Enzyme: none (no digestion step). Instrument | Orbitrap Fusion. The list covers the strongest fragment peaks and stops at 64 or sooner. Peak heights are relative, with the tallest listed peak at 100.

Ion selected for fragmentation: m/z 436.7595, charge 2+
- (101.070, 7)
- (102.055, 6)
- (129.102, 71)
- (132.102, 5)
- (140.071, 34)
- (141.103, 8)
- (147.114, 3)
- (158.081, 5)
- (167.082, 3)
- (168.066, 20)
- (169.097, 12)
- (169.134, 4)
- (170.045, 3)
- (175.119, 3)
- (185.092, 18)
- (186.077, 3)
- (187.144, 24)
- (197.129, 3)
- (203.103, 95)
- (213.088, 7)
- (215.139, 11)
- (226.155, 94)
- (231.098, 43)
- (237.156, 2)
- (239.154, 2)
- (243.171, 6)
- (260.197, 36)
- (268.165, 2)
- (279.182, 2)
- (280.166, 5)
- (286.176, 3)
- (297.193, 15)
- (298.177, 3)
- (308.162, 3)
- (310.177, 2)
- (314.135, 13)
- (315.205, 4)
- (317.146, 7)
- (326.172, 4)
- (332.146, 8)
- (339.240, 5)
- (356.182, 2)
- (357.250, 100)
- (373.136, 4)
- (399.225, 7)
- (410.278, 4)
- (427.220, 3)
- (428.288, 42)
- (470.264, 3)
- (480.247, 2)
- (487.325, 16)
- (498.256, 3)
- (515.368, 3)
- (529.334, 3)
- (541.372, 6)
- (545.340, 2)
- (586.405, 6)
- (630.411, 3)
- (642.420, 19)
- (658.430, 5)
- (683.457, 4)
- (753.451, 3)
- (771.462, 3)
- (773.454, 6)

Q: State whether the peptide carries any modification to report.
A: None.

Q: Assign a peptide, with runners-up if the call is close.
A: TETIAPKI (confidence 0.99)

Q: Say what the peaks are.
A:
imm(E)	102.055
y1	132.102
int AP-CO	141.103
int AP	169.097
int TI-CO	187.144
int TI-H2O	197.129
a2	203.103
b2-H2O	213.088
int TI	215.139
int PK	226.155
b2	231.098
y2-NH3	243.171
y2	260.197
int TIA-H2O	268.165
int TIA	286.176
int APK	297.193
b3-H2O	314.135
b3	332.146
y3-H2O	339.240
y3	357.250
y4-H2O	410.278
b4-H2O	427.220
y4	428.288
b5-H2O	498.256
y5	541.372
y6	642.420
y7-H2O	753.451
y7	771.462

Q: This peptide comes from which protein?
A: E1A-binding protein p400 (EP400, Q96L91), residues 2092 to 2099.

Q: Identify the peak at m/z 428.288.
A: The peak at m/z 428.288 is assigned to y4, which represents the last 4 residues (APKI), charge 1+.

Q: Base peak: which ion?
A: The identity of the m/z 357.250 peak is y3: the last 3 residues (PKI), charge 1+.